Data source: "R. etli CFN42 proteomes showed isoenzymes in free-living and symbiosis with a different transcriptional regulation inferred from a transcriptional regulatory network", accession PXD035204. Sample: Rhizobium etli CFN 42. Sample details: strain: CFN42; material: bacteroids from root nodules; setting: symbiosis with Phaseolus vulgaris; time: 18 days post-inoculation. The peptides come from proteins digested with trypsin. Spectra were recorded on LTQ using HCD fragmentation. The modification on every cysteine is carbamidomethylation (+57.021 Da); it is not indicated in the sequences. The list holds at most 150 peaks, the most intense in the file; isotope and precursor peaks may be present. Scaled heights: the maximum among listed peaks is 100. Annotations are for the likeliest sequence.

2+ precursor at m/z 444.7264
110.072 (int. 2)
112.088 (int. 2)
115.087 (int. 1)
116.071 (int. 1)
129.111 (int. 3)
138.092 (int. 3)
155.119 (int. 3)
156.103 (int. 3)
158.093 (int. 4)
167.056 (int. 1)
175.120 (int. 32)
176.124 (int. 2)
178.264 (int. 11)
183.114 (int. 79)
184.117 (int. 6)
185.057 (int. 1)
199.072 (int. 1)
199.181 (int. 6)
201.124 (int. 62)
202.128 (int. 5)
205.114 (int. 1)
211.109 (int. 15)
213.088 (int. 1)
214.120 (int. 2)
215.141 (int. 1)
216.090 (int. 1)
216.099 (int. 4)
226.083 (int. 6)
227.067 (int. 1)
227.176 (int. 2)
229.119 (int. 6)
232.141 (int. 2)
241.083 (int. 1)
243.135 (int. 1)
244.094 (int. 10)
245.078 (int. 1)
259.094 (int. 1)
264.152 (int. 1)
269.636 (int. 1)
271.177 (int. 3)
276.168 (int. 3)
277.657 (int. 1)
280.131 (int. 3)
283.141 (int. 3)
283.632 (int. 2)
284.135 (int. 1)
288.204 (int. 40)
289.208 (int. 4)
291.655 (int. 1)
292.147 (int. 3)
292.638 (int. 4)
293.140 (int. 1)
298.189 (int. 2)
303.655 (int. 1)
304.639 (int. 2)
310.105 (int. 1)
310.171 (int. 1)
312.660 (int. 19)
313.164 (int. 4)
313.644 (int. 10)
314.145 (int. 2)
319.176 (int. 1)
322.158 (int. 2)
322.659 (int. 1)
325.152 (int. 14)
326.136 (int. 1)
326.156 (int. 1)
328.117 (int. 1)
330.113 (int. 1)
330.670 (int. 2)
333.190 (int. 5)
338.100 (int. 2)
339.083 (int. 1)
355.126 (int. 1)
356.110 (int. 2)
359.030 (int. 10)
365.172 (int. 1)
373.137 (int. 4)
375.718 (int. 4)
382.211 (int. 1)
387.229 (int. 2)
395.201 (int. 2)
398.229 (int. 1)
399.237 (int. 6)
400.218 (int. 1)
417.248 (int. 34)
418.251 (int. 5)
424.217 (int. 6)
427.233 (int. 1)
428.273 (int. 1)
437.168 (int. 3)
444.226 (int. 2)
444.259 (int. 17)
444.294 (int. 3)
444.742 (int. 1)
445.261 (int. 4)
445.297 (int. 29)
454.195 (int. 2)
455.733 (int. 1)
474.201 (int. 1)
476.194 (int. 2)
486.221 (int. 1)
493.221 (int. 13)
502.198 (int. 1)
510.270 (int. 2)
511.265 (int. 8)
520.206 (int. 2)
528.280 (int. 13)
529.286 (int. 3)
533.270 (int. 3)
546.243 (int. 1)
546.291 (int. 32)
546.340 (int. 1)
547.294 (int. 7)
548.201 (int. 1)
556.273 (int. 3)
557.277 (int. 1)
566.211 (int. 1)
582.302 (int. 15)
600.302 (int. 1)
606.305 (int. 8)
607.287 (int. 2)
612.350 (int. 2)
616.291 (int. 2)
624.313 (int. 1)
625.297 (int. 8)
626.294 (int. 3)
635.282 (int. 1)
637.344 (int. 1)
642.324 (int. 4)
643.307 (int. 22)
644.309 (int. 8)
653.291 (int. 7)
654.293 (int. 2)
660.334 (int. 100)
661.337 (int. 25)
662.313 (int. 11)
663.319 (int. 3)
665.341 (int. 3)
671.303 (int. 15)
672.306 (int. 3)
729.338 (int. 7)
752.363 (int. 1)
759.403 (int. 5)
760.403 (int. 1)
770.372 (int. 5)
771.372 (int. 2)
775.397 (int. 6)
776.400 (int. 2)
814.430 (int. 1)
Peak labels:
y1 +R: 175.120
y2 +L: 288.204
y3 +E: 417.248
y4 +E: 546.291
y5 +N: 660.334
y5(2+): 330.670
y6 +V: 759.403
b2 +EV: 229.119
y1-NH3: 158.093
y2-NH3: 271.177
y3-H2O: 399.237
y3-NH3: 400.218
y4-H2O: 528.280
y5-H2O: 642.324
y5-NH3: 643.307
y5-NH3(2+): 322.158
b2-H2O: 211.109
b3-H2O: 325.152
b3-NH3: 326.136
b4-H2O: 454.195
a2: 201.124
int. VN: 214.120
int. EL-CO: 215.141
int. NE-CO: 216.099
int. NE-H2O: 226.083
int. EE-H2O: 241.083
int. EL: 243.135
int. NE: 244.094
int. EE: 259.094
int. NEE-H2O: 355.126
int. NEE: 373.137
int. NEEL: 486.221
imm R-NH3: 112.088
y1 iso1: 176.124
a2 iso1: 202.128
y2 iso1: 289.208
y5-NH3(2+) iso1: 322.659
b3-H2O iso1: 326.156
y3 iso1: 418.251
y4-H2O iso1: 529.286
y4 iso1: 547.294
y5-NH3 iso1: 644.309
y5 iso1: 661.337
y6 iso1: 760.403
Peptide call: EVNEELR (prob. 0.99)
Modifications: none | Formula: C36H61N11O15 | Theoretical neutral mass: 887.4349 Da | Explained intensity: 53% | Backbone bonds with an ion: 6 of 6 | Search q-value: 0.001 | Protein: Ancillary SecYEG translocon subunit (RHE_CH03109, Q2K5L1) | Protein positions: 11-17 | Measured neutral mass: 887.438 Da
Probably co-isolated: AARPDAM[Oxidation]ICTGR (3+, m/z 445.55): y2 232.141, y3 333.190, y4 493.221, b5 511.265, b6 582.302, y5 606.305, b7 729.338